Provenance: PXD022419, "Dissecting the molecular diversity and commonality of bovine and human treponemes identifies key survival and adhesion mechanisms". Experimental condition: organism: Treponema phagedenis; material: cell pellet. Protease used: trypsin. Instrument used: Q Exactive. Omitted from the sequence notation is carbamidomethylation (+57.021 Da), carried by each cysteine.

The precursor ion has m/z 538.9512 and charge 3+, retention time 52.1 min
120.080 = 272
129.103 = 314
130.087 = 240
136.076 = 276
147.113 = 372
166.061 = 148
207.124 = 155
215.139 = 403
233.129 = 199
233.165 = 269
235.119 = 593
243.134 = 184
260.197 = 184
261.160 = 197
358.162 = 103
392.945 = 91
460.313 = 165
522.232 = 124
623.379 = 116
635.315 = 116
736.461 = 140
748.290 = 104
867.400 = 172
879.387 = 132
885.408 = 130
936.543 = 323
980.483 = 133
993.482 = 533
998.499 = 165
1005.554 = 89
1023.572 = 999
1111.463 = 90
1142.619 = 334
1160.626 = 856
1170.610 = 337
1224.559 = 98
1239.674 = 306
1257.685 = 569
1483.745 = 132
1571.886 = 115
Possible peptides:
1) IEDPHSAELYSLIK	0.99
Mods: none
Chemical formula: C73H115N17O24
Calculated mass: 1613.8301 Da
Intensity explained: 71%
Bond coverage: 10 of 13
Protein match: Probable sugar-binding periplasmic protein (FUT82_15225, A0A0B7GUY2)
Position in protein: 351-364
Residues whose order the peaks leave open: I1-E2, A7-E8, S11-L12
Matched peaks:
- 129.103: y1-H2O
- 130.087: y1-NH3
- 136.076: Imm-Y
- 147.113: y1
- 207.124: internal-PH-CO
- 215.139: a2
- 235.119: internal-PH
- 243.134: b2
- 260.197: y2
- 358.162: b3
- 460.313: y4
- 522.232: internal-PHSAE
- 623.379: y5
- 635.315: internal-PHSAEL
- 736.461: y6
- 879.387: b8
- 936.543: y8
- 1005.554: y9-H2O
- 1023.572: y9
- 1142.619: y10-H2O
- 1160.626: y10
- 1224.559: b11-H2O
- 1239.674: y11-H2O
- 1257.685: y11
- 1483.745: y13-H2O